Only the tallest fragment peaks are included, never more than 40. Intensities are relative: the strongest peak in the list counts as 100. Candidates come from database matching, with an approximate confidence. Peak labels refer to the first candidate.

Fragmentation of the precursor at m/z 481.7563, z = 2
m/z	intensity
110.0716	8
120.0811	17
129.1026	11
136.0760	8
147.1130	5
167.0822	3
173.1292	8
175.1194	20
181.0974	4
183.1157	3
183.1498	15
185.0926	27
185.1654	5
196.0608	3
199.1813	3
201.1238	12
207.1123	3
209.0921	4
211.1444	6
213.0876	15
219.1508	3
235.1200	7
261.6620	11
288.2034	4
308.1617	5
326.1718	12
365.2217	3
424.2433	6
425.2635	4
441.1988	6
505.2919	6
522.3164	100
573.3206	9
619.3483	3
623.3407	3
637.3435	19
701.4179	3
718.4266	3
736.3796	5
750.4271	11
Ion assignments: {"immonium H": 110.0716, "y1": 175.1194, "int. PL-28": 183.1498, "a2": 185.0926, "int. PL": 211.1444, "b2": 213.0876, "int. PH": 235.1200, "y4(2+)": 261.6620, "y2": 288.2034, "b3-18": 308.1617, "b3": 326.1718, "y7(2+)": 424.2433, "y3": 425.2635, "b4": 441.1988, "y4-17": 505.2919, "y4": 522.3164, "y5": 637.3435, "y6": 750.4271}
ID: DPLDPHLR 99%
Modified residues: none
Monoisotopic mass: 961.4981 Da
Error: -0.1 ppm
Explained intensity: 70%
Bonds covered: 7 of 7
Measured neutral mass: 961.498 Da
Residues whose order the peaks leave open: none

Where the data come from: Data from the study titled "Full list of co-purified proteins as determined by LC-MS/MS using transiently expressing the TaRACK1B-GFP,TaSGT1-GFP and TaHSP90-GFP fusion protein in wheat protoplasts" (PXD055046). The material is from Triticum aestivum. Sample conditions: material: protoplasts; genotype: transient expression of TaSGT1-GFP; treatment: bait TaSGT1-GFP; time: 16 h after transfection; extract: immunoprecipitation eluate. Digestion protease: trypsin. Fragmentation technique: HCD.